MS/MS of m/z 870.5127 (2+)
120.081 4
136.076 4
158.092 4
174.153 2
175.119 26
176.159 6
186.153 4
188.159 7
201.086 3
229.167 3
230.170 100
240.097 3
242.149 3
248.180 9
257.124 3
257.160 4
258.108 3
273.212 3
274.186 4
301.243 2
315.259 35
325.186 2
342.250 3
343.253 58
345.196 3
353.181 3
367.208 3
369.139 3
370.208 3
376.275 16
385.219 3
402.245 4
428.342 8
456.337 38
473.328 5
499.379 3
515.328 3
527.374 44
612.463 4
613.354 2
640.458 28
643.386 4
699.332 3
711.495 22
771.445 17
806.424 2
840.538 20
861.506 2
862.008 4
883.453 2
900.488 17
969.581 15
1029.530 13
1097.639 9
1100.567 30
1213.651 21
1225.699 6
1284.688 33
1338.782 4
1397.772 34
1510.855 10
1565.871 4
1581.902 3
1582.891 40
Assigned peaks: {"175.12": "y(1) +R", "274.19": "y(2) +V", "402.25": "y(3) +Q", "515.33": "y(4) +L", "643.39": "y(5) +Q", "771.45": "y(6) +Q", "900.49": "y(7) +E", "1029.53": "y(8) +E", "1100.57": "y(9) +A", "1213.65": "y(10) +L", "1284.69": "y(11) +A", "1397.77": "y(12) +L", "343.25": "b(1) +[TMT6plex]-L", "456.34": "b(2) +L", "527.37": "b(3) +A", "640.46": "b(4) +L", "711.50": "b(5) +A", "840.54": "b(6) +E", "969.58": "b(7) +E", "1097.64": "b(8) +Q", "1225.70": "b(9) +Q", "1338.78": "b(10) +L", "158.09": "y(1)-NH3", "257.16": "y(2)-NH3", "385.22": "y(3)-NH3", "883.45": "y(7)-NH3", "315.26": "a(1)", "428.34": "a(2)", "499.38": "a(3)", "612.46": "a(4)", "861.51": "prec-H2O^2+", "201.09": "int. AE", "240.10": "int. EQ-H2O", "242.15": "int. QL", "257.12": "int. QQ", "258.11": "int. EQ", "370.21": "int. QQL", "230.17": "cleaved tag", "862.01": "prec-H2O^2+ isotope"}
Proposed peptide: [TMT6plex]-LLALAEEQQLQVR [0.99]
PTMs: a TMT 6/10/11-plex tag on the N-terminus | Monoisotopic mass: 1739.0144 Da | Cleavages seen: 12 of 12 | Species: Drosophila melanogaster | Measured neutral mass: 1739.011 Da | Stretches of unproven order: none

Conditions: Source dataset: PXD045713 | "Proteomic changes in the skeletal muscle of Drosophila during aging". Origin (species): Drosophila melanogaster. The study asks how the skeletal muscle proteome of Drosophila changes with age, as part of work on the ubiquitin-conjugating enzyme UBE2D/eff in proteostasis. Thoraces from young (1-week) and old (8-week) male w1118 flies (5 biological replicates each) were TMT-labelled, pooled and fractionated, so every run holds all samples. Digested with trypsin. For these measurements the instrument was Orbitrap Fusion and fragmentation was done by HCD.